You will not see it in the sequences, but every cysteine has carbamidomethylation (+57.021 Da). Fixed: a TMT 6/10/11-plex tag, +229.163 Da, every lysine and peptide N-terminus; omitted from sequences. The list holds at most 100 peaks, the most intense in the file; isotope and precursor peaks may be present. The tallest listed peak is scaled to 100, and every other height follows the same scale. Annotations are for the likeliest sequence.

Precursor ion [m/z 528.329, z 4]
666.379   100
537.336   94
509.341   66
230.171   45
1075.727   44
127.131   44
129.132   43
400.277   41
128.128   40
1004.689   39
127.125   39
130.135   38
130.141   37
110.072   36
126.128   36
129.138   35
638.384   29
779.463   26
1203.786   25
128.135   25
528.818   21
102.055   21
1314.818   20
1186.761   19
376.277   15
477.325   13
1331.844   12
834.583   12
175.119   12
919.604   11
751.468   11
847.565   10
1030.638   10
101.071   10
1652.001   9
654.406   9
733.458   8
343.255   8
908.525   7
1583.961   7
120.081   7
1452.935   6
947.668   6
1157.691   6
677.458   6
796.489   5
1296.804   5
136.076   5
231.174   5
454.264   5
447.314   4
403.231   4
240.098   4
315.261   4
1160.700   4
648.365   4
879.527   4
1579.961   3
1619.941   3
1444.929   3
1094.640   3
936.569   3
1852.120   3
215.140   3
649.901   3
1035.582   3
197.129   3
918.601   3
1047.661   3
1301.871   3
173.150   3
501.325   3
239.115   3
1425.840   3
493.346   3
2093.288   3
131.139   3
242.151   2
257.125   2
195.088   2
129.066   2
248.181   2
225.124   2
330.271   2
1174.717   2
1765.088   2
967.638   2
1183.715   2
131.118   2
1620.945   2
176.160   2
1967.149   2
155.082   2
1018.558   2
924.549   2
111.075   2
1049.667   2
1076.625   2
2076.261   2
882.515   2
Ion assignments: imm(Q) (101.071), imm(E) (102.055), imm(H) (110.072), imm(H) M+1 (111.075), tag reporter (126.128), tag reporter (127.125), tag reporter (127.131), tag reporter (128.128), tag reporter (128.135), AG internal (129.066), tag reporter (129.132), tag reporter (129.138), tag reporter (130.135), tag reporter (130.141), tag reporter (131.139), GH internal (195.088), whole tag (230.171), whole tag M+1 (231.174), LQ internal (242.151), QQ internal (257.125), a1 (315.261), b1 (343.255), y1 (376.277), b2 (400.277), b6^2 (454.264), y2 (477.325), a3 (509.341), b3 (537.336), a4 (638.384), b4-18 (648.365), b4 (666.379), a5 (751.468), b5 (779.463), y3 (834.583), y4 (947.668), y5 (1004.689), b7-17 (1018.558), b7 (1035.582), y6 (1075.727), y7-17 (1186.761), y7 (1203.786), y8-17 (1314.818), y8 (1331.844), y9 (1444.929)
Proposed sequence: LGHELQQAGLKTK (prob. 0.99)
Theoretical neutral mass: 2109.2879 Da
Cleavages seen: 12 of 12
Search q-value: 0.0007
Measured neutral mass: 2109.287 Da

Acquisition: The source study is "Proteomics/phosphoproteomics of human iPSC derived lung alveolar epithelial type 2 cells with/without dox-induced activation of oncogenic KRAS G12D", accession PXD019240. The sample comes from Homo sapiens. Recorded for this sample: strain: iPSC line with NKX2-1 GFP and SFTPC tdTomato reporters; material: iPSC-derived alveolar epithelial type 2 cells; genotype: doxycycline-inducible KRAS G12D in AAVS1; extract: whole proteome; tmt mix: doxycycline vs vehicle. The protease here was trypsin. Instrument = Q Exactive HF-X. Note that fragments of known charge are reported as if singly charged.